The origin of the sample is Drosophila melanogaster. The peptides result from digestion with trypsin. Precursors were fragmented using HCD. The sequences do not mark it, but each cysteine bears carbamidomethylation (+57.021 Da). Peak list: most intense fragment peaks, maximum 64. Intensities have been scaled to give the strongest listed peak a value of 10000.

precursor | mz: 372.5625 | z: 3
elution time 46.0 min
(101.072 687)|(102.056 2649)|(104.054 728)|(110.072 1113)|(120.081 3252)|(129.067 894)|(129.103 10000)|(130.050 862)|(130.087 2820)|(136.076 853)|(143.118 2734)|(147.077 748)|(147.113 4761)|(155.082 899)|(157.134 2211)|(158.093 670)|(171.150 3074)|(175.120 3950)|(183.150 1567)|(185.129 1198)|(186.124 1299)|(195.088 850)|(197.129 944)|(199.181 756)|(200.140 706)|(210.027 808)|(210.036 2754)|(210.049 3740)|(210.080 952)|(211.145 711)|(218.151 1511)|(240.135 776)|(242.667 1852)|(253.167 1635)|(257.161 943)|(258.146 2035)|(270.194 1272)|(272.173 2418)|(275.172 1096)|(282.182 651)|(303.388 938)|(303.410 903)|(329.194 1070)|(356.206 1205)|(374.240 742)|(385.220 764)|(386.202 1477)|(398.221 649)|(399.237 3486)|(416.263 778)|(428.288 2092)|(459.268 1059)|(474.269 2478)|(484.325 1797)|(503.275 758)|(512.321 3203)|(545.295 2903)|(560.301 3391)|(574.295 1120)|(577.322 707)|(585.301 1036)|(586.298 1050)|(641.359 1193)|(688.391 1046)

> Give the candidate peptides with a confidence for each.
RQAFGKPIAK (near certain)

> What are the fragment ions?
101.072 is imm Q | 120.081 is imm F | 129.103 is y1-18 | 130.087 is y1-17 | 147.113 is y1 | 200.140 is y2-18 | 218.151 is y2 | 356.206 is b3 | 416.263 is y8^2+ | 428.288 is y4 | 503.275 is b4 | 560.301 is b5 | 688.391 is b6

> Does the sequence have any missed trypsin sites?
The peptide has 1, after R1.

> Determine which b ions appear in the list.
b3, b4, b5 and b6.